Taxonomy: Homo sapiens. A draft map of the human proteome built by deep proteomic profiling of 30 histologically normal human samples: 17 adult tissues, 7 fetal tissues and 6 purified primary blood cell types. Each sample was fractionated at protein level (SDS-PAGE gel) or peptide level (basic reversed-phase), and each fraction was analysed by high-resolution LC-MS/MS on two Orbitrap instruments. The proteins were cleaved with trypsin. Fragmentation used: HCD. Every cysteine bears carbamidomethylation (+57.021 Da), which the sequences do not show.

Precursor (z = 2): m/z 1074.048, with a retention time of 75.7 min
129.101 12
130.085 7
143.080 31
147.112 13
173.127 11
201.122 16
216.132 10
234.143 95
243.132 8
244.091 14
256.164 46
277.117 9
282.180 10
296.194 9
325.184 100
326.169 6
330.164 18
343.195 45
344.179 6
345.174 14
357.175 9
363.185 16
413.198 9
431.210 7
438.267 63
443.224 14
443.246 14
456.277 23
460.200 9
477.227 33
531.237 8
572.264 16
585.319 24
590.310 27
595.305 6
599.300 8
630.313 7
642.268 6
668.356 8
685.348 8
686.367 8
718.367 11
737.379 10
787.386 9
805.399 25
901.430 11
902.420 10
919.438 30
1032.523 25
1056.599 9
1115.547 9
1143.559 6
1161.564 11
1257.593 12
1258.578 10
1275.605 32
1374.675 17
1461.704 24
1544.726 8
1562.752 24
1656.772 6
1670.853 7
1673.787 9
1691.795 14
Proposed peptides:
#1 [Carbamyl]-VLSLETSVNELNSQLNESK - 0.99
Mods: carbamylation on the N-terminus
Bonds covered: 18 of 18
Protein: Early endosome antigen 1 (EEA1, Q15075)
Protein positions: 616-634
Organism: Homo sapiens
Order not fixed by the main ion series: none
Explained peaks: y1-H2O 129.101, y1-NH3 130.085, b1 143.080, y1 147.112, internal-LS-CO 173.127, internal-LS 201.122, y2-H2O 216.132, y2 234.143, internal-LE 243.132, internal-NE 244.091, b2 256.164, b3-H2O 325.184, internal-LET-H2O 326.169, internal-SLE 330.164, b3 343.195, internal-LET 344.179, y3-H2O 345.174, internal-NEL 357.175, y3 363.185, internal-SLET 431.210, b4-H2O 438.267, internal-LNSQ 443.224, internal-LSLE 443.246, b4 456.277, y4-NH3 460.200, y4 477.227, b5 585.319, y5 590.310, b6-H2O 668.356, b6 686.367, y6 718.367, y7-H2O 787.386, y7 805.399, y8-H2O 901.430, y8-NH3 902.420, y8 919.438, y9 1032.523, b10 1115.547, y10-H2O 1143.559, y10 1161.564, y11-H2O 1257.593, y11-NH3 1258.578, y11 1275.605, y12 1374.675, y13 1461.704, y14 1562.752, b15 1670.853, y15-H2O 1673.787, y15 1691.795